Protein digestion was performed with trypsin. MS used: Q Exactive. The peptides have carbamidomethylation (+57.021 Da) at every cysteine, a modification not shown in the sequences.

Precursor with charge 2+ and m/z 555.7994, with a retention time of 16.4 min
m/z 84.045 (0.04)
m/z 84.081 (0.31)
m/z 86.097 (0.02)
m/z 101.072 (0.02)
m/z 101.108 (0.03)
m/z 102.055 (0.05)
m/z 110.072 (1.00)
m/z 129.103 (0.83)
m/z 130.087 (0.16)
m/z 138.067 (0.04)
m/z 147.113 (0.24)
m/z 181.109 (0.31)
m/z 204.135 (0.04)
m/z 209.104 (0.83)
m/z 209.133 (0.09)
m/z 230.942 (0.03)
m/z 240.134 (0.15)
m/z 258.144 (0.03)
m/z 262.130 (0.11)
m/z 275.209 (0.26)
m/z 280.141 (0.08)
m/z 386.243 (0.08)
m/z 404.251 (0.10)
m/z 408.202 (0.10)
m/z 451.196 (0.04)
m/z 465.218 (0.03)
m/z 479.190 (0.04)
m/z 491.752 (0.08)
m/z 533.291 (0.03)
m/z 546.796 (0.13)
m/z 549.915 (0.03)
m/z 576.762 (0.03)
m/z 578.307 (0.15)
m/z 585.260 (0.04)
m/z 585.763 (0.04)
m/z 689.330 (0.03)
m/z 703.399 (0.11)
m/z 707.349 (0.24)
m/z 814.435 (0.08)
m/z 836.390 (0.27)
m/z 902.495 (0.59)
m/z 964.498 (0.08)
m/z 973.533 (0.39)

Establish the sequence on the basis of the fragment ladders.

The precursor has m/z 555.7994 and charge 2+, which gives a neutral mass of 1109.584 Da.

y-ion series, C-terminus onward, starting at 19.018 (water plus a proton):
y1 147.113: +128.095 = K
y2 275.209: +128.096 = K
y3 404.251: +129.042 = E
y4 533.291: +129.040 = E
y6 703.399: +170.108 = a gap that may be A + V, or G + L/I (this step gives no order)
y8 902.495: +199.096 = a gap that may be A + Q (this step gives no order)
y9 973.533: +71.038 = A
Subtracting the last y ion from MH+: 137.06 = H

b series, N-terminal end first, starting from the mass of a proton (1.007):
b2 209.104: +208.097 = a gap that may be A + H (this step gives no order)
b3 280.141: +71.037 = A
b4 408.202: +128.061 = Q
b5 465.218: +57.016 = G
b6 578.307: +113.089 = L/I
b7 707.349: +129.042 = E
b8 836.390: +129.041 = E
From the last b ion to the whole peptide (MH+, less water): 256.19 = maybe K + K

The peptide matched here is HAAQGLEEKK; its mass is calculated as 1109.583 Da. Caveat: nothing in these steps tells L from I.

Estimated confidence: very high
What each peak is: immonium E-H2O 84.045, immonium K-NH3 84.081, immonium L/I 86.097, immonium Q 101.072, immonium K 101.108, immonium E 102.055, immonium H 110.072, y(1)-H2O 129.103, y(1)-NH3 130.087, y(1) 147.113, a(2) 181.109, b(2) 209.104, int. EK-H2O 240.134, int. EK 258.144, b(3)-H2O 262.130, y(2) 275.209, b(3) 280.141, y(3)-H2O 386.243, y(3) 404.251, b(4) 408.202, b(5) 465.218, y(4) 533.291, precursor-H2O 2+ 546.796, b(6) 578.307, y(6) 703.399, b(7) 707.349, y(7)-NH3 814.435, b(8) 836.390, y(8) 902.495, y(9) 973.533